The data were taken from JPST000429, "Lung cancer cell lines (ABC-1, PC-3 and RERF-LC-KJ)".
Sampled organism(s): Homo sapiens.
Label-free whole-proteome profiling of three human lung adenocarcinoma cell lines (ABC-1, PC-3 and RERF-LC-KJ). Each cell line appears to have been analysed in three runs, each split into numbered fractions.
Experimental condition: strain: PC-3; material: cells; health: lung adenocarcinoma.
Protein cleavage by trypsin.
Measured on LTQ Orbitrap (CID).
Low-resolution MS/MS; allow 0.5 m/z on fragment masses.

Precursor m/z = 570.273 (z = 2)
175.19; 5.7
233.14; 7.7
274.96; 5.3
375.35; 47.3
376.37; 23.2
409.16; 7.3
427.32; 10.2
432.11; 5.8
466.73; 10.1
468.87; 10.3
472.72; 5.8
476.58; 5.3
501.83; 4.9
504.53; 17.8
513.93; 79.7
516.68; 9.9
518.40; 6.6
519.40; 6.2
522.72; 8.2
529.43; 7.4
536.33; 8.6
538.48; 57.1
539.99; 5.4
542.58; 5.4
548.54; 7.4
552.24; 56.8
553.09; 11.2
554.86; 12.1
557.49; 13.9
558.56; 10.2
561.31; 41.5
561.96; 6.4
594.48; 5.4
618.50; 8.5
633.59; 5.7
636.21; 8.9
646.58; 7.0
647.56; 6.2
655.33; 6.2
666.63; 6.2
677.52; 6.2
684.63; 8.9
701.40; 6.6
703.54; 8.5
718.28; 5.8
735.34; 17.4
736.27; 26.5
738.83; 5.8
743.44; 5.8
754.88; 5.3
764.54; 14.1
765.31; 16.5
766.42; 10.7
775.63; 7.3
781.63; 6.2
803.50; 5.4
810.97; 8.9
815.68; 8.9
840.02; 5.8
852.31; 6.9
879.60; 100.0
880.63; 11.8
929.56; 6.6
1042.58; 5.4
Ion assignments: 175.19 [y1+] | 375.35 [y3+] | 879.60 [y8+] | 233.14 [a2+] | 765.31 [b7+ or y7+] | 561.31 [prec-H2O++] | 880.63 [y8+ M+1]
Top hit: MENSTTTISR 95%
PTMs: none
Calculated mass: 1138.5288 Da
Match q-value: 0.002
Protein's organism: Homo sapiens
Order not fixed by the main ion series: M1-E2, N3-T7, I8-S9